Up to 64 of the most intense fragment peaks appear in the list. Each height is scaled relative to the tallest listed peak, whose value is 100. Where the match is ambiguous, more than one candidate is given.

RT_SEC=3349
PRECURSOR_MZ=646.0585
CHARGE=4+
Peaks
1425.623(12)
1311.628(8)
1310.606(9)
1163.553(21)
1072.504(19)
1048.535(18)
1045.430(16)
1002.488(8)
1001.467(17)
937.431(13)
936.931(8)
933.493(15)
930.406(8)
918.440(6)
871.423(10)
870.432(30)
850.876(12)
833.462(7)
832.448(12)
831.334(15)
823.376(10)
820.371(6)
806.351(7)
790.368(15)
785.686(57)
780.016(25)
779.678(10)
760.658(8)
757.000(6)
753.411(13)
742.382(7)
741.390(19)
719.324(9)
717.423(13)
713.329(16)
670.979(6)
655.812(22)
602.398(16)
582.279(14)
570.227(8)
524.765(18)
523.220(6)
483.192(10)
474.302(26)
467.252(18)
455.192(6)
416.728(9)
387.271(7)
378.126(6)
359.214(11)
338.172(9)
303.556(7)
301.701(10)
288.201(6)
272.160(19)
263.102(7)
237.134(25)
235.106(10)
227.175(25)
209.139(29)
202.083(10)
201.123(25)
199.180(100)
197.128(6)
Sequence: IISNSGHSFNVDFDDTDDKSVLR
Confidence: firm, 99%
Alternatives: -
Mods: none
Calculated monoisotopic mass: 2580.2092 Da
Precursor mass error: -1.7 ppm
Matched intensity: 57%
Backbone bonds with an ion: 14 of 22
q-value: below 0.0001
Source protein: Carbonic anhydrase (CA13, F1MIP9)
Position in protein: 59-81
Taxon: Bos taurus
Ion assignments: 199.180 a2, 201.123 int. IS, 202.083 int. SN, 227.175 b2, 235.106 int. SF, 263.102 int. DF, 288.201 y2, 301.701 y5^2, 359.214 y6^2, 378.126 int. DFD, 387.271 y3, 416.728 y7^2, 467.252 y8^2, 474.302 y4, 524.765 y9^2, 582.279 y10^2, 602.398 y5, 655.812 y11^2, 713.329 y12^2, 717.423 y6, 785.686 y21^3, 823.376 y22^3, 832.448 y7, 933.493 y8, 936.931 y16^2, 937.431 y16^2 isotope, 1048.535 y9, 1163.553 y10, 1310.606 y11, 1425.623 y12

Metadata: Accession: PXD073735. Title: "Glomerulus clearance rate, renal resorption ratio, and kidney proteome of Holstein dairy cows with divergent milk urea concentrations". Sample from Bos taurus. Sample conditions: strain: German Holstein; material: kidney cortex and medulla; medium: total mixed ration, 15% crude protein. Digestion enzyme: trypsin. Instrument of acquisition: Q Exactive HF.